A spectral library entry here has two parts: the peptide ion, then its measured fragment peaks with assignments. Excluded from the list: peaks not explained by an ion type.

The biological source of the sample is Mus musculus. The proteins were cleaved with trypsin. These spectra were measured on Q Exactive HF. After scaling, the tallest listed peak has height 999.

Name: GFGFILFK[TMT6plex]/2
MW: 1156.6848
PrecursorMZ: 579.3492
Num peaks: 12
120.081 999 imm F
177.102 633 a2
205.097 421 b2
230.170 449 intact tag
262.119 341 b3
318.181 30 internal GFI
376.276 543 y1
381.192 120 a4
409.187 22 b4
523.344 586 y2
636.428 402 y3
749.512 89 y4
How sure: secure, 99%